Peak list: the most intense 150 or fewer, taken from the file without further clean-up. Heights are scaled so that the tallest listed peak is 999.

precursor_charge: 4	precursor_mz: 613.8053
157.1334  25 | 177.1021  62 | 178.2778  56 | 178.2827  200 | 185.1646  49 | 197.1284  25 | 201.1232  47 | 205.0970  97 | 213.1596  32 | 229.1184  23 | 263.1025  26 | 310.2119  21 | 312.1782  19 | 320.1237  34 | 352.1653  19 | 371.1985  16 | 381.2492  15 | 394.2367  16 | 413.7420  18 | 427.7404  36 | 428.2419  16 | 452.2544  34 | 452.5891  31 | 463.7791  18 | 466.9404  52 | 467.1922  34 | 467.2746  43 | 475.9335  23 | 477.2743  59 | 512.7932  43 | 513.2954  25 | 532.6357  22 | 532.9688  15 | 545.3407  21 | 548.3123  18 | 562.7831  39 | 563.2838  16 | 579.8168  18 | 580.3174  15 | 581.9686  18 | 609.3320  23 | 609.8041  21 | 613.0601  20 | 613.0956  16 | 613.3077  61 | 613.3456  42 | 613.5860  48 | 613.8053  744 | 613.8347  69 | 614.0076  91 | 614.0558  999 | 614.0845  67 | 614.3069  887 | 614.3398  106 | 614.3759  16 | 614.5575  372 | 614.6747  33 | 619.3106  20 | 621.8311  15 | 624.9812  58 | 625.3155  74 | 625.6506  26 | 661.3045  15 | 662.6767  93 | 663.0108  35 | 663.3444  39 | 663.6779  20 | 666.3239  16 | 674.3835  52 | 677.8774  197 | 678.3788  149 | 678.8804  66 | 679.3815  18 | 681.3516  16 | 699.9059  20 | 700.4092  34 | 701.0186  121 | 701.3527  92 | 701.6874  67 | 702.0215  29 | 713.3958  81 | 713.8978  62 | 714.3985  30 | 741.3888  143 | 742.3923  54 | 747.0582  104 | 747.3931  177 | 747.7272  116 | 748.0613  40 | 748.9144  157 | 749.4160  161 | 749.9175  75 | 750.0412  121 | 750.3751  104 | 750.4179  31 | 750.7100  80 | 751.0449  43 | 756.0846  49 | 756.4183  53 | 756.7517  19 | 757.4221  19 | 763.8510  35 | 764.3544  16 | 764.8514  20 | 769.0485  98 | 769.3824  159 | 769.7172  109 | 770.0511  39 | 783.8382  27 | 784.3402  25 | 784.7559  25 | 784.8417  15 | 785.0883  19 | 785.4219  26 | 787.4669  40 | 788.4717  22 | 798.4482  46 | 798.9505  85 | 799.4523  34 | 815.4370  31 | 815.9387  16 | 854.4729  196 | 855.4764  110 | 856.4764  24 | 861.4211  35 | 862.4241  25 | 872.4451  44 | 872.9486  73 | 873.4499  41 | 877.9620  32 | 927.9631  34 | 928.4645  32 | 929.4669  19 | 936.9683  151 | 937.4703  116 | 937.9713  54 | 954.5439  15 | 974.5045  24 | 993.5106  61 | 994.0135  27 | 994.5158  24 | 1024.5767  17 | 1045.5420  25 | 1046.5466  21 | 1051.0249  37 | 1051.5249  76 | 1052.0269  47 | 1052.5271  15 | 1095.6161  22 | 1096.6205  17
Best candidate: FGFDIEDDDIRNEVLEELRK
Probability correct: 99%
PTMs: none | Intensity explained: 61% | Bond coverage: 11 of 19 | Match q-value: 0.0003 | Source protein: 5-amino-6-(5-phospho-D-ribitylamino)uracil phosphatase YcsE (ycsE, P42962) | Residues: 135-154
Annotated peaks: 614.0558: p++++ iso1, 614.3069: p++++ iso2, 613.8053: p++++, 614.5575: p++++ iso3, 749.4160: y12-NH3++ iso1, 769.3824: y19+++ iso1, 748.9144: y12-NH3++, 936.9683: y15++, 750.0412: y18+++, 701.0186: y17+++, 937.4703: y15++ iso1, 769.7172: y19+++ iso2, 750.3751: y18+++ iso1, 769.0485: y19+++, 205.0970: b2, 662.6767: y16+++, 701.3527: y17+++ iso1, 750.7100: y18+++ iso2, 1051.5249: y17++ iso1, 749.9175: y12-NH3++ iso2, 625.3155: y15+++ iso1, 872.9486: y14++ iso1, 701.6874: y17+++ iso2, 177.1021: a2, 993.5106: y16++, 624.9812: y15+++, 937.9713: y15++ iso2, 466.9404: y11+++, 674.3835: y5, 1052.0269: y17++ iso2, 872.4451: y14++, 467.2746: y11+++ iso1, 751.0449: y18+++ iso3, 873.4499: y14++ iso2, 787.4669: y6, 562.7831: y18++++, 770.0511: y19+++ iso3, 663.3444: y16+++ iso2, 1051.0249: y17++, 663.0108: y16+++ iso1, 320.1237: GFD internal, 927.9631: y15-H2O++, 467.1922: b4, 700.4092: y11++ iso1, 928.4645: y15-H2O++ iso1, 750.4179: y12-NH3++ iso3, 702.0215: y17+++ iso3, 994.0135: y16++ iso1, 783.8382: b13++, 625.6506: y15+++ iso2, 784.3402: b13++ iso1, 994.5158: y16++ iso2, 788.4717: y6 iso1, 545.3407: y4, 699.9059: y11++, 663.6779: y16+++ iso3, 352.1653: b3, 581.9686: y14+++, 394.2367: y6++, 784.8417: b13++ iso2, 1052.5271: y17++ iso3

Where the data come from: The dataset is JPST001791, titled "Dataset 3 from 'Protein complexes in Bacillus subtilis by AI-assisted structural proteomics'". This sample is of Bacillus subtilis subsp. subtilis str. 168 origin. Conditions of this sample: strain: 168; material: cells, soluble proteome; treatment: in-cell crosslinking with DSSO; extract: crosslinked peptides enriched by cation exchange and size exclusion chromatography. The protein sample was treated with trypsin for digestion. The mass spectrometer used for acquisition was Orbitrap Fusion Lumos.